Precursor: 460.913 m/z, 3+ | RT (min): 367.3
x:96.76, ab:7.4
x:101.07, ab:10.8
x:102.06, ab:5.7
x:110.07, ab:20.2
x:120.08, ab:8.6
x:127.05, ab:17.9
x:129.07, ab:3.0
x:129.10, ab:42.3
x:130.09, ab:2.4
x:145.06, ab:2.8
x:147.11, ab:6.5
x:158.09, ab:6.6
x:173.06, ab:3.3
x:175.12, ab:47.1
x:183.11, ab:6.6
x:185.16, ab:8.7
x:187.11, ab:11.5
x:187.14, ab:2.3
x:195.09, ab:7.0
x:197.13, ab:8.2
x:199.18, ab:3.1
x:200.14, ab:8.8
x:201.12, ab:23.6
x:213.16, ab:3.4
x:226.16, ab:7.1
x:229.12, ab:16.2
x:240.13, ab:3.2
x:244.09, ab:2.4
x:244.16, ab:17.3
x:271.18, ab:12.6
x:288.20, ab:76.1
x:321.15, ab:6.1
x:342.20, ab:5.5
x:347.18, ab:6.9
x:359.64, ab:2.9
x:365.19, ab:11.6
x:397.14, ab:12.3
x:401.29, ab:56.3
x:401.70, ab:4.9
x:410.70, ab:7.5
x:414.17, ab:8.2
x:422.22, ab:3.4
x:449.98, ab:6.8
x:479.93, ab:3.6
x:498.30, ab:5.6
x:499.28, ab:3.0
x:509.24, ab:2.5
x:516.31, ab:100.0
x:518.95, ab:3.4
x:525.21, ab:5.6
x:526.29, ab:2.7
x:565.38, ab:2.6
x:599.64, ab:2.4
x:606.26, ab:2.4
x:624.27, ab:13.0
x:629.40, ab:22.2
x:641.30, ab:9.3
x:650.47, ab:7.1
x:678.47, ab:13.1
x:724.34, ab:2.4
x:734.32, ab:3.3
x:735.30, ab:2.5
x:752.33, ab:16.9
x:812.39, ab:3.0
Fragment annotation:
| m/z | ion |
|---|---|
| 516.31 | y4+ |
| 288.20 | y2+ |
| 401.29 | y3+ |
| 175.12 | y1+ |
| 201.12 | int. LD-CO |
| 629.40 | y5+ |
| 110.07 | immonium H |
| 127.05 | int. GS-H2O |
| 752.33 | b7+ |
| 229.12 | int. LD |
| 624.27 | b6+ |
| 271.18 | y2-NH3+ |
| 397.14 | int. HGSD |
| 365.19 | b3+ |
| 101.07 | immonium Q |
| 200.14 | a2+ |
| 195.09 | int. HG |
| 347.18 | b3-H2O+ |
| 158.09 | y1-NH3+ |
| 498.30 | y4-H2O+ |
| 342.20 | int. LDL |
| 422.22 | b4+ |
| 734.32 | b7-H2O+ |
| 499.28 | y4-NH3+ |
| 145.06 | int. GS |
| 735.30 | b7-NH3+ |
| 509.24 | b5+ |
| 606.26 | b6-H2O+ |
| 244.09 | int. DQ |
| 724.34 | a7+ |
Ranked matches:
  NLHGSDQLDLLR (99%)
PTMs: none
Matched intensity: 69%
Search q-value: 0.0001
Protein match: MAM domain-containing protein (TRIADDRAFT_59475, B3S5U1)
Residues: 874-885
Precursor neutral mass: 1379.717 Da

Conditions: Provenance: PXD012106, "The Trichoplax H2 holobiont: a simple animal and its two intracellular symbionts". The sample was prepared from Trichoplax sp. H2. Experimental condition: material: whole animals. Enzymatic digestion was performed using trypsin. Recorded with HCD fragmentation (instrument: Q Exactive).